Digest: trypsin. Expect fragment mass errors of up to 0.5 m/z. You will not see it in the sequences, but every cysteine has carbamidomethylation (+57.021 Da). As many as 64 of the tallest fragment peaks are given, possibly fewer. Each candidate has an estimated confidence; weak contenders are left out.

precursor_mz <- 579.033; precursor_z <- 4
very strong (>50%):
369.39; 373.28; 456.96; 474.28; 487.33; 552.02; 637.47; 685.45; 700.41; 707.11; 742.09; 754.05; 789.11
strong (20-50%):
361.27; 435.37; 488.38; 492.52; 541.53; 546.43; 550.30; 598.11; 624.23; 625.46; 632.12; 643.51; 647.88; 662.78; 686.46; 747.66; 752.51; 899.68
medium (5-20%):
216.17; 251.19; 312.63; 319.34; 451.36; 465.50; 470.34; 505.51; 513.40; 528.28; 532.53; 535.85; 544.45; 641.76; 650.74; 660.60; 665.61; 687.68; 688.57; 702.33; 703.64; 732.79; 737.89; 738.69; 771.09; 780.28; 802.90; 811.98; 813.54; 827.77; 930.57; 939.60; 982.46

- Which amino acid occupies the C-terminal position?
  Arginine, i.e. R.

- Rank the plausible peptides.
  TNLGHHLQYFYSDLHNPTR
Confidence: 0.99
Runners-up: none in contention

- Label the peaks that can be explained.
  b2 at 216.17, y3 at 373.28, b8++ at 451.36, y8++ or y4-NH3 at 470.34, y4 at 487.33, y4 isotope at 488.38, y9++ at 552.02, y5 at 624.23, y10++ at 625.46, y16+++ at 662.78, y17+++ at 700.41, y11++ at 707.11, y12++ at 771.09, b13++ at 789.11, y13++ at 827.77, y8 at 939.60

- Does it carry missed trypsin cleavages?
  Count: 0.

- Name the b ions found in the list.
  b2, b8 and b13.